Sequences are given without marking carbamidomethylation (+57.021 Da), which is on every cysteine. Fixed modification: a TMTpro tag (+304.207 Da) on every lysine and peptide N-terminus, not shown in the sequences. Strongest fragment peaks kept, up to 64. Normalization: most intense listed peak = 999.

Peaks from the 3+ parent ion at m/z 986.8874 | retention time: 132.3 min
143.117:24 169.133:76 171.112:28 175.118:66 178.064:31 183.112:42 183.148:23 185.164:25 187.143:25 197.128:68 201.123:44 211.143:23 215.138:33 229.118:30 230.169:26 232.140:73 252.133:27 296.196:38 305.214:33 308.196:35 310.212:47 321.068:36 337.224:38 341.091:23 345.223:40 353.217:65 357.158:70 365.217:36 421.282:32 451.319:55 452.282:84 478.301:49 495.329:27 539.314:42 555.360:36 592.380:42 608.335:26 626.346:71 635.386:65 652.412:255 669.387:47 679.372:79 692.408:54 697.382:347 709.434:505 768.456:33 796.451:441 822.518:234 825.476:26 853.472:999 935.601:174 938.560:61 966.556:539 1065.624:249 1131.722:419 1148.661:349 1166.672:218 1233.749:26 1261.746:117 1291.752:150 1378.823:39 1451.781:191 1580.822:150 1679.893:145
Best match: FSSAVGLVTIVECCPVLLGPPLLGR
Confidence in the match: 0.99
Formula: C128[13C]7H225N31[15N]2O36S2 | Calculated monoisotopic mass: 2957.6407 Da | Error: -0.1 ppm | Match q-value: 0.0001 | Source protein: Monocarboxylate transporter 1 (Slc16a1, P53986) | Residues: 380-404 | Observed mass: 2957.640 Da
Marked peaks: 143.117 is int. AV-CO; 169.133 is int. PV-CO; 171.112 is int. AV; 175.118 is y1; 183.112 is int. VT-H2O; 183.148 is int. PL-CO; 187.143 is int. TI-CO; 197.128 is int. PV; 201.123 is int. VT; 211.143 is int. PL; 215.138 is int. TI; 229.118 is int. VE; 232.140 is y2; 252.133 is int. GPP; 305.214 is tag ion; 308.196 is int. PPL; 310.212 is int. PVL; 321.068 is int. CC; 345.223 is y3; 357.158 is int. CPV; 365.217 is int. LGPP; 421.282 is int. PPLL; 452.282 is b1; 478.301 is int. PPLLG; 539.314 is b2; 555.360 is y5; 608.335 is b3-H2O; 626.346 is b3; 635.386 is y6-NH3; 652.412 is y6; 669.387 is a4; 679.372 is b4-H2O; 692.408 is y7-NH3; 697.382 is b4; 709.434 is y7; 768.456 is a5; 796.451 is b5; 822.518 is y8; 825.476 is a6; 853.472 is b6; 935.601 is y9; 938.560 is a7; 966.556 is b7; 1065.624 is b8; 1131.722 is y11; 1148.661 is b9-H2O; 1166.672 is b9; 1261.746 is b10-H2O; 1291.752 is y12; 1378.823 is b11; 1451.781 is y13; 1580.822 is y14; 1679.893 is y15

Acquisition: The specimen is from Mus musculus. Recorded for this sample: material: chondrocytes; extract: total protein (unenriched); fraction: 10. The proteins underwent trypsin digestion. Instrument of acquisition: Orbitrap Fusion Lumos.